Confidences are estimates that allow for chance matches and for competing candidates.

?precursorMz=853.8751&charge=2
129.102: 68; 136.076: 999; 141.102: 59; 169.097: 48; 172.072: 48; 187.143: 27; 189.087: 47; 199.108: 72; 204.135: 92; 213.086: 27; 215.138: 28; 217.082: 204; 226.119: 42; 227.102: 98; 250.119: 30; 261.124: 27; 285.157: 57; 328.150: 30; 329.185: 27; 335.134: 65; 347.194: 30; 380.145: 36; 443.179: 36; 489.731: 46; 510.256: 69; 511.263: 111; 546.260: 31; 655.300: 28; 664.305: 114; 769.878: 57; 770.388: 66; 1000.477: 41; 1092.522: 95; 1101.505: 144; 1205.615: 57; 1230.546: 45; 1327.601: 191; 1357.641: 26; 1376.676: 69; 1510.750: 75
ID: TDYPETDDLFYE(+14.02)GK (0.90)
Modified residues: methylation on E12
Molecular formula: C77H107N15O29
Theoretical neutral mass: 1705.7359 Da
Error: -0.2 ppm
Intensity explained: 69%
Bonds covered: 8 of 13
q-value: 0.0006
Protein match: Putative phosphatase YkrA (ykrA, Q45494)
Precursor neutral mass: 1705.736 Da
Residues the ladder does not order: T1-D2, D7-F10, G13-K14
Annotation: y1-H2O (129.102); Y immonium (136.076); a2 (189.087); internal PE-CO (199.108); y2 (204.135); b2 (217.082); internal PE (227.102); internal YP (261.124); internal PET (328.150); y3-H2O (329.185); y3 (347.194); b3 (380.145); internal PETD (443.179); y4 (510.256); y11-H2O++ (655.300); y11++ (664.305); y8 (1000.477); y9 (1101.505); y10 (1230.546); y11 (1327.601)

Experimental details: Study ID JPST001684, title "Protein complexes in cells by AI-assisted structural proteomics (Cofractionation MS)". Sample from Bacillus subtilis subsp. subtilis str. 168. Protease: trypsin. Note that the instrument was Q Exactive.